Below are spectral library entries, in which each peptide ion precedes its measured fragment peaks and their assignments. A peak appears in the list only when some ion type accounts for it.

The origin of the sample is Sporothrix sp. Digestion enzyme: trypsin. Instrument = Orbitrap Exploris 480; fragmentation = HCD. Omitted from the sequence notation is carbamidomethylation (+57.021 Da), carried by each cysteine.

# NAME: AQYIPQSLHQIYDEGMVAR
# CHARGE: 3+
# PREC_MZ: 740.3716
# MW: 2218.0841
136.076;712 Imm-Y,175.119;448 y1
183.076;281 b2-NH3,200.103;999 b2
226.119;258 PQ internal,313.150;122 PQS internal
363.166;421 b3,631.341;160 b11-H2O^2
662.331;240 y6,691.356;127 PQSLHQ internal
872.427;678 b15^2,940.419;225 y8
1053.509;193 y9,1181.560;264 y10
1318.623;260 y11
Conf.: confident, 99%

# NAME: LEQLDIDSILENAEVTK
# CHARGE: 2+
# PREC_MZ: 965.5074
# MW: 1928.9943
129.102;290 y1-H2O,147.113;284 y1
201.123;140 SI internal,214.155;193 QL-CO internal
215.139;477 a2,240.098;181 EQ-H2O internal
242.150;221 QL internal,243.133;526 b2
248.160;354 y2,258.109;236 EQ internal
347.230;191 y3,357.176;435 QLD internal
371.192;999 b3,476.274;225 y4
484.277;140 b4,547.311;167 y5
599.305;317 b5,661.354;348 y6
790.393;338 y7,903.481;596 y8
1016.563;193 y9,1103.596;443 y10
1218.623;778 y11,1331.710;340 y12
1446.732;597 y13,1559.813;222 y14
1560.812;258 y14 13C
Conf.: confident, 99%

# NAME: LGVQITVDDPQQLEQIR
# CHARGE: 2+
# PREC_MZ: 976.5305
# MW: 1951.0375
175.119;366 y1,270.183;176 b3
285.156;182 GVQ internal,398.242;359 b4
1011.559;999 y8,1126.597;250 y9
1241.607;393 y10,1340.675;259 y11
1441.733;563 y12
Conf.: confident, 99%

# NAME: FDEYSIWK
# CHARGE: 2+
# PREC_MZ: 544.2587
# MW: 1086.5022
120.081;999 Imm-F,129.102;144 y1-H2O
130.086;55 y1-NH3,136.076;106 Imm-Y
147.113;120 y1,159.091;126 Imm-W
173.128;29 SI-CO internal,201.124;41 SI internal
235.108;129 a2,245.076;49 DE internal
263.103;123 b2,333.193;215 y2
495.174;35 DEYS internal,533.309;70 y4
696.370;58 y5,825.413;77 y6
940.444;111 y7
Conf.: confident, 99%